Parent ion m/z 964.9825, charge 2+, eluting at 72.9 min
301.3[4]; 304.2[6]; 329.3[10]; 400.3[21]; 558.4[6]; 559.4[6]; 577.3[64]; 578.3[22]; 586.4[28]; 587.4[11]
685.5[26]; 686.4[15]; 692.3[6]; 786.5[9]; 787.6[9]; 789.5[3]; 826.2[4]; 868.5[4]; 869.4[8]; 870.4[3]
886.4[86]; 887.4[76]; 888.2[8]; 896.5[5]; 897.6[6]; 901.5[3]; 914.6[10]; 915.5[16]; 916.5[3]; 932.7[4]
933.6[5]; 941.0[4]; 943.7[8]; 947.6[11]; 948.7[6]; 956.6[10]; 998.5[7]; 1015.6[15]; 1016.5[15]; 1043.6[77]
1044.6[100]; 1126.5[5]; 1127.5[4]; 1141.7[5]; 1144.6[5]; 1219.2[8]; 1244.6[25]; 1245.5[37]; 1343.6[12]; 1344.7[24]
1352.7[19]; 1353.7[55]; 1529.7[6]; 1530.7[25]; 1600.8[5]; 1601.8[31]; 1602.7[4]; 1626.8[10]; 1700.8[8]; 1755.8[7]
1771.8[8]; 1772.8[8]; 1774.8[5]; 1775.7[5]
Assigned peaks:
304.2  y2 +ER
577.3  y5 +SGE
692.3  y6 +D
789.5  y7 +P
886.4  y8 +P
1015.6  y9 +E
1244.6  y11 +TQ
1343.6  y12 +V
1529.7  y13 +W
1600.8  y14 +A
329.3  b1 +(+229.16)-V
400.3  b2 +A
586.4  b3 +W
685.5  b4 +V
786.5  b5 +T
914.6  b6 +Q
1043.6  b7 +E
1352.7  b10 +PPD
559.4  y5-H2O
868.5  y8-H2O
869.4  y8-NH3
998.5  y9-NH3
1126.5  y10-NH3
896.5  b6-H2O
897.6  b6-NH3
301.3  a1
558.4  a3
578.3  y5 isotope
587.4  b3 isotope
686.4  b4 isotope
870.4  y8-NH3 isotope
1127.5  y10-NH3 isotope
Top candidate: (+229.16)-VAWVTQEPPDSGEER
Certainty: 99%
Next best: none in contention
Elemental formula: C81[13C]4H130N21[15N]O29
Calculated mass: 1927.9479 Da
Precursor mass error: +1.3 ppm
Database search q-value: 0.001
Neutral mass: 1927.950 Da
Termini: one end was not made by the enzyme
Residues whose order the peaks leave open: S11-E13, E14-R15

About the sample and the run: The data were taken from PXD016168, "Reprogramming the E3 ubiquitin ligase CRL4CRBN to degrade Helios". In terms of species, the sample is from Homo sapiens. Recorded for this sample: run type: fraction series; strain: Jurkat; material: cells; health: T-cell acute lymphoblastic leukemia cell line; time: 4 hours; tmt channels: vehicle (DMSO) x3, ALV1 1 µM, ALV2 1 µM; fraction: 9. The digest was prepared with trypsin. The mass spectrometer used was Orbitrap Fusion Lumos, with CID as the fragmentation method. Fragments were measured at unit resolution, so match them within 0.5 m/z.